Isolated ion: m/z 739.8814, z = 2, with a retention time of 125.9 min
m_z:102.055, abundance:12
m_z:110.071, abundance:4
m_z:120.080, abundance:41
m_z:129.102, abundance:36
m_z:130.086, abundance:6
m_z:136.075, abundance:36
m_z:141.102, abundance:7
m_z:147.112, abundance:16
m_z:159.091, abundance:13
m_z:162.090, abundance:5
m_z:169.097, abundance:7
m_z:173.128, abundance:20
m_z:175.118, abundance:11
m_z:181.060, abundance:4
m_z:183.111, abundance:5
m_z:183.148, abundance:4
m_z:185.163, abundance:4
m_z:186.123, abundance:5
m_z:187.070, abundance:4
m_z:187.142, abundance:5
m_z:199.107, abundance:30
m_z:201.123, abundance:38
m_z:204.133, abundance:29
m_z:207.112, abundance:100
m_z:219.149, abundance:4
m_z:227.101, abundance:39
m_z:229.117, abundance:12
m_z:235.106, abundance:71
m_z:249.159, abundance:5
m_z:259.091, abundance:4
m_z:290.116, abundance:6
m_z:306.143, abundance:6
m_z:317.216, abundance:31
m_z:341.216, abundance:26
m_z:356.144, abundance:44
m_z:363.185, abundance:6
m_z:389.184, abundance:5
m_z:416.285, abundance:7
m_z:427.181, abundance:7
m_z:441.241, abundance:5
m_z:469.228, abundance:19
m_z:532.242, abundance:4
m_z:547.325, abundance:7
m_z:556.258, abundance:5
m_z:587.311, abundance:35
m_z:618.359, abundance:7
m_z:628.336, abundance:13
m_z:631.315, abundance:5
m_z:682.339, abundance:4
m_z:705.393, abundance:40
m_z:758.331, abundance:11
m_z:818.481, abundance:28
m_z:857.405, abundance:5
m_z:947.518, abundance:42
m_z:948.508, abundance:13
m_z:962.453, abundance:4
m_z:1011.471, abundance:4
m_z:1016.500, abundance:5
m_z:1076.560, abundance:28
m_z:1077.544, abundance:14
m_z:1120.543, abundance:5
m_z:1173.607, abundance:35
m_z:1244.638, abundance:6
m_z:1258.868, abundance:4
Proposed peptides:
1. SFAPEEISAMVLGK | near certain
Theoretical neutral mass: 1477.7487 Da
Matched intensity: 78%
Bonds covered: 12 of 13
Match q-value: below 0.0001
Observed mass: 1477.748 Da
Order not fixed by the main ion series: S1-F2
Interpreted peaks:
m_z:102.055, abundance:12, ann:immonium E
m_z:110.071, abundance:4, ann:none
m_z:120.080, abundance:41, ann:immonium F
m_z:129.102, abundance:36, ann:y1-H2O
m_z:130.086, abundance:6, ann:y1-NH3
m_z:136.075, abundance:36, ann:none
m_z:141.102, abundance:7, ann:int AP-CO
m_z:147.112, abundance:16, ann:y1
m_z:159.091, abundance:13, ann:none
m_z:162.090, abundance:5, ann:none
m_z:169.097, abundance:7, ann:int AP
m_z:173.128, abundance:20, ann:int IS-CO
m_z:175.118, abundance:11, ann:none
m_z:181.060, abundance:4, ann:none
m_z:183.111, abundance:5, ann:int IS-H2O
m_z:183.148, abundance:4, ann:none
m_z:185.163, abundance:4, ann:none
m_z:186.123, abundance:5, ann:y2-H2O
m_z:187.070, abundance:4, ann:none
m_z:187.142, abundance:5, ann:none
m_z:199.107, abundance:30, ann:int PE-CO
m_z:201.123, abundance:38, ann:int IS
m_z:204.133, abundance:29, ann:y2
m_z:207.112, abundance:100, ann:a2
m_z:219.149, abundance:4, ann:none
m_z:227.101, abundance:39, ann:int PE
m_z:229.117, abundance:12, ann:none
m_z:235.106, abundance:71, ann:b2
m_z:249.159, abundance:5, ann:none
m_z:259.091, abundance:4, ann:int EE
m_z:290.116, abundance:6, ann:int SAM
m_z:306.143, abundance:6, ann:b3
m_z:317.216, abundance:31, ann:y3
m_z:341.216, abundance:26, ann:none
m_z:356.144, abundance:44, ann:int PEE
m_z:363.185, abundance:6, ann:none
m_z:389.184, abundance:5, ann:int SAMV
m_z:416.285, abundance:7, ann:y4
m_z:427.181, abundance:7, ann:int APEE
m_z:441.241, abundance:5, ann:none
m_z:469.228, abundance:19, ann:int PEEI
m_z:532.242, abundance:4, ann:b5
m_z:547.325, abundance:7, ann:y5
m_z:556.258, abundance:5, ann:int PEEIS
m_z:587.311, abundance:35, ann:y11²⁺
m_z:618.359, abundance:7, ann:y6
m_z:628.336, abundance:13, ann:none
m_z:631.315, abundance:5, ann:none
m_z:682.339, abundance:4, ann:none
m_z:705.393, abundance:40, ann:y7
m_z:758.331, abundance:11, ann:none
m_z:818.481, abundance:28, ann:y8
m_z:857.405, abundance:5, ann:none
m_z:947.518, abundance:42, ann:y9
m_z:948.508, abundance:13, ann:none
m_z:962.453, abundance:4, ann:none
m_z:1011.471, abundance:4, ann:none
m_z:1016.500, abundance:5, ann:none
m_z:1076.560, abundance:28, ann:y10
m_z:1077.544, abundance:14, ann:none
m_z:1120.543, abundance:5, ann:none
m_z:1173.607, abundance:35, ann:y11
m_z:1244.638, abundance:6, ann:y12
m_z:1258.868, abundance:4, ann:none

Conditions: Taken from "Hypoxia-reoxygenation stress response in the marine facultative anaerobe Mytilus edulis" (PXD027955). The analysed material came from Mytilus edulis. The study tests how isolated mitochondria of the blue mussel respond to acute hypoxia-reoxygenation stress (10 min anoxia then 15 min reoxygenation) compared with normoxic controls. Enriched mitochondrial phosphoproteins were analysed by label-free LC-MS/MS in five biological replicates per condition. Sample conditions: material: digestive gland mitochondria; extract: phosphoprotein enrichment; treatment: normoxic control. Enzyme used for proteolysis: trypsin. The mass spectrometer was Q Exactive.